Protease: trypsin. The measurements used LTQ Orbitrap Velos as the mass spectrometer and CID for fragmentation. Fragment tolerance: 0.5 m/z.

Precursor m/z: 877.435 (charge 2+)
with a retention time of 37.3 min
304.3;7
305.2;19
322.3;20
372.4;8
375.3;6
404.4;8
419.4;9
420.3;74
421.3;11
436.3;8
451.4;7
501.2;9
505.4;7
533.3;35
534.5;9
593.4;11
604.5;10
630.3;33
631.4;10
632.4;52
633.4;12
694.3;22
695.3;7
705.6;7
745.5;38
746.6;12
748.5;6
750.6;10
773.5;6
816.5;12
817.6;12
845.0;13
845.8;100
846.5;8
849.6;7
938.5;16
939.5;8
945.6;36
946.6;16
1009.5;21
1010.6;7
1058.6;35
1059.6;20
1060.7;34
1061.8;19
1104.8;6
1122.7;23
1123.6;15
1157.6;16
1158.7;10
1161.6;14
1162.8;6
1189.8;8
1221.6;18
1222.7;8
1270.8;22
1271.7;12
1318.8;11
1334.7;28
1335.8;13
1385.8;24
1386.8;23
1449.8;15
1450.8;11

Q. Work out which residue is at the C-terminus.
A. Arginine (R)

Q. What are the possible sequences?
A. (+304.21)-DLVLAEDEEM(+15.99)NR, probability 99%

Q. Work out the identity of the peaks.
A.
ion	m/z
b1	420.3
b1 M+1	421.3
y3	436.3
a2	505.4
b2	533.3
b2 M+1	534.5
a3	604.5
b3	632.4
b3 M+1	633.4
y5	694.3
y5 M+1	695.3
b4	745.5
b4 M+1	746.6
b5	816.5
y7	938.5
y7 M+1	939.5
b6	945.6
b6 M+1	946.6
y8	1009.5
y8 M+1	1010.6
b7	1060.7
b7 M+1	1061.8
b8	1189.8
y10	1221.6
y10 M+1	1222.7
b9	1318.8
y11	1334.7
y11 M+1	1335.8

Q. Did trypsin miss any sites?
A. No, none.